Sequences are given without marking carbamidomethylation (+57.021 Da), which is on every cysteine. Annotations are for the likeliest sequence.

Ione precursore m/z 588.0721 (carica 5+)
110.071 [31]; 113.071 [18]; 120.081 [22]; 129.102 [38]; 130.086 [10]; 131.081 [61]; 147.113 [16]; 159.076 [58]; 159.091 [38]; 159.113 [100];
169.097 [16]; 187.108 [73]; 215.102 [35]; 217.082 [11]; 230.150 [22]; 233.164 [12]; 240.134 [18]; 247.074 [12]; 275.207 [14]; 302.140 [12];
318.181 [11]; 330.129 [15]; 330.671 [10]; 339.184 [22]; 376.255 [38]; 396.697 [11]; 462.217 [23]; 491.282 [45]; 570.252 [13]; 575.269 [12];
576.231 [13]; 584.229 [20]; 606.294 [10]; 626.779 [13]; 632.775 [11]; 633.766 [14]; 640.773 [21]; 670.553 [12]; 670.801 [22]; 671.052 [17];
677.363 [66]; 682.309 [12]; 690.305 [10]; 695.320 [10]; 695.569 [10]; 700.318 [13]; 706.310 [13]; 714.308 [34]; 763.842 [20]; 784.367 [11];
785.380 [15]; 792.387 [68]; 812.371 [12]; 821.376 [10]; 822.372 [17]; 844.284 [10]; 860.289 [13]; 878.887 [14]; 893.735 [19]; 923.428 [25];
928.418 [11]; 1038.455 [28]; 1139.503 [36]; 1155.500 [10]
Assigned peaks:
y1 +K: 147.113
y2 +K: 275.207
y3 +T: 376.255
y4 +D: 491.282
y5 +W: 677.363
y5++: 339.184
y6 +D: 792.387
y6++: 396.697
y7 +M: 923.428
y7++: 462.217
y8 +D: 1038.455
y9 +T: 1139.503
y9++: 570.252
y13++: 785.380
y20+++: 822.372
y22+++ +DV: 893.735
b2 +AS: 159.076
y1-H2O: 129.102
y1-NH3: 130.086
y5-NH3++: 330.671
b3-H2O: 240.134
a2: 131.081
a3: 230.150
p-CH4SO^5: 575.269
int SV-CO: 159.113
int SV-H2O: 169.097
int SV: 187.108
int VD: 215.102
int TD: 217.082
int DM: 247.074
int GLF: 318.181
int DVD: 330.129
imm. H: 110.071
imm. F: 120.081
imm. W: 159.091
Match: ASVDVDMHM[+15.9949]DLHGLFITDMDWDTKK
How sure: 50%
Runners-up: ASVDVDM[+15.9949]HMDLHGLFITDMDWDTKK (prob. 45%)
Source protein: Beta,beta-carotene 15,15'-dioxygenase (BCO1, Q9HAY6); Species: Homo sapiens; Precursor neutral mass: 2935.324 Da

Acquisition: Material from Homo sapiens was analysed. Digest: trypsin. Fragmented using HCD.